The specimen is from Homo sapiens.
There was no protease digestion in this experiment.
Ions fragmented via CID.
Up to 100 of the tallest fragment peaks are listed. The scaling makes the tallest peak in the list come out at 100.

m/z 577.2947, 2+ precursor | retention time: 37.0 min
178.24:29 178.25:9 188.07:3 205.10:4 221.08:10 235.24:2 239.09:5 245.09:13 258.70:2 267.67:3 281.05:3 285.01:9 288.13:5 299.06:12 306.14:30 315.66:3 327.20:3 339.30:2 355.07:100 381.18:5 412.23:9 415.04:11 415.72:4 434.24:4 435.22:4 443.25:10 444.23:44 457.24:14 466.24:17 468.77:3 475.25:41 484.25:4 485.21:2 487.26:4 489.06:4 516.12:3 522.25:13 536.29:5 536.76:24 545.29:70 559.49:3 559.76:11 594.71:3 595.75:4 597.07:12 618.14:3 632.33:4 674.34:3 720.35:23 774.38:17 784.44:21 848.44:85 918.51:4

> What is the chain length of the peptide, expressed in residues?
Length: 9 residues.

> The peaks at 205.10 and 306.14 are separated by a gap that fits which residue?
Difference 101.04, in line with threonine (T) (residue mass 101.05).

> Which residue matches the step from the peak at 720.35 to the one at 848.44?
Gap of 128.09 observed, consistent with residue mass 128.09 for lysine (K).

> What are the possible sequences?
1. RM(+15.99)FAPTKTW (near certain)

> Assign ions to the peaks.
b7	848.44
precursor-CH4SO^2	545.29
b8^2	475.25
y2	306.14
b6	720.35
b7-CH4SO	784.44
b8-H2O^2	466.24
b4	522.25
y2-H2O	288.13
y3	434.24
y1	205.10
b7-H2O^2	415.72
y5	632.33
internal PTK	327.20